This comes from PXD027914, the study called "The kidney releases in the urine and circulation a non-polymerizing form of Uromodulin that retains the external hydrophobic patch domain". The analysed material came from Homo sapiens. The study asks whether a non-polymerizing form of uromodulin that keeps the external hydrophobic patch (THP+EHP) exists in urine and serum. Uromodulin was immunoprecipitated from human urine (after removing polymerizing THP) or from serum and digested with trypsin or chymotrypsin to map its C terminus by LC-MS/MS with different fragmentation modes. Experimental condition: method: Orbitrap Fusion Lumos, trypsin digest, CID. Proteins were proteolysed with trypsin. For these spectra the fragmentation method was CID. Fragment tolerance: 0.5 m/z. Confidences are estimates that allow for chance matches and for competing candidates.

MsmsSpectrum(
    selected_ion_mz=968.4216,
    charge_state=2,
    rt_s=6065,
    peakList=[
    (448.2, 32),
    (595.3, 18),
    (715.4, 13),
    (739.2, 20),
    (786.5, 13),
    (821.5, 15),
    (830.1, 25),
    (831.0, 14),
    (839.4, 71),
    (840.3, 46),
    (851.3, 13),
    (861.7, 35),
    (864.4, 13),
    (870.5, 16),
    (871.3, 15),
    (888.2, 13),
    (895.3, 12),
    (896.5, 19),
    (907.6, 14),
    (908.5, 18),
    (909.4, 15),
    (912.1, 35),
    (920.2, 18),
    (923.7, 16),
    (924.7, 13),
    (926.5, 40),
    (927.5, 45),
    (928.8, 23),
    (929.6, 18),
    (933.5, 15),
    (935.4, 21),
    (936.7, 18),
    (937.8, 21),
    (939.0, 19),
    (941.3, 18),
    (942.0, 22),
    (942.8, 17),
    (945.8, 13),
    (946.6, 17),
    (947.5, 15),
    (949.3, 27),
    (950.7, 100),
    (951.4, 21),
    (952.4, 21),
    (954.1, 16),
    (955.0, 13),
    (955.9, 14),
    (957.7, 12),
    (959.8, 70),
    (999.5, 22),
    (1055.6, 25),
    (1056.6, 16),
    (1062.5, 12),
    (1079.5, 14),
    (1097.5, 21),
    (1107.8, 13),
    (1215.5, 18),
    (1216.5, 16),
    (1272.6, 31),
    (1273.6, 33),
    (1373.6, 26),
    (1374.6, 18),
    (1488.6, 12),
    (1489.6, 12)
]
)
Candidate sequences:
* LTC[Carbamidomethyl]STTGC[Carbamidomethyl]ESPFFSWR | 99%
Mods: carbamidomethylation on C3 and carbamidomethylation on C8
Error: -0.2 ppm
Cleavages seen: 10 of 15
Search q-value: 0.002
Organism: Homo sapiens
Neutral mass: 1934.829 Da
Termini: one end was not made by the enzyme
Residues whose order the peaks leave open: C3-T5, P11-F12, S14-R16
Labelled peaks: y6 = 839.4; precursor-H2O++ = 959.8; y6 isotope = 840.3; y7 = 926.5; y14++ = 861.7; y15++ = 912.1; y3 = 448.2; y10 = 1272.6; y11 = 1373.6; y8 = 1055.6; b10 = 1097.5; y9 = 1215.5; y11 isotope = 1374.6; y4 = 595.3; y8 isotope = 1056.6; y9 isotope = 1216.5; b10-H2O = 1079.5; b13 = 1488.6; b13 isotope = 1489.6